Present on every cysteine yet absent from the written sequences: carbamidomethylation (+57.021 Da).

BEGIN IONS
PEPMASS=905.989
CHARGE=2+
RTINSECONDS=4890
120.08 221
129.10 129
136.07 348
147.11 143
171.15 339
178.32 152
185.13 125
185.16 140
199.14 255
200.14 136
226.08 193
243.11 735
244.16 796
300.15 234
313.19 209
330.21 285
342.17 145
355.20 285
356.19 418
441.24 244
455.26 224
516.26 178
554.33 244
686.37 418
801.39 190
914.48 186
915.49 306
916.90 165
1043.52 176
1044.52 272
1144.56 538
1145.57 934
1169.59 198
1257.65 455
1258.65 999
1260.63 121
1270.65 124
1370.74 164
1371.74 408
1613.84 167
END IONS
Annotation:
| m/z | ion |
|---|---|
| 147.11 | y1 |
| 244.16 | y2 |
| 516.26 | y4 |
| 686.37 | y6 |
| 801.39 | y7 |
| 914.48 | y8 |
| 1043.52 | y9 |
| 1144.56 | y10 |
| 1257.65 | y11 |
| 1370.74 | y12 |
| 199.14 | b2 |
| 313.19 | b3 |
| 441.24 | b4 |
| 554.33 | b5 |
| 129.10 | y1-H2O |
| 355.20 | y3-H2O |
| 171.15 | a2 |
| 243.11 | int. NQ |
| 342.17 | int. VNQ |
| 356.19 | int. NQL |
| 455.26 | int. VNQL |
Peptide call: VVNQLLTELDGLE[Methyl]EPK
Assignment confidence: likely, 80%
Runners-up: VVNQLLTELDGLEE[Methyl]PK (unlikely, 5%)
The site of the modification is ambiguous.
Precursor neutral mass: 1809.963 Da

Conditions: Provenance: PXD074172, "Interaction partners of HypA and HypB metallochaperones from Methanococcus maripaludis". The sample was sourced from Methanococcus maripaludis. The sample: material: Strep-Tactin affinity-purified protein complexes. The digesting enzyme was trypsin. Instrument used: Orbitrap Fusion Lumos.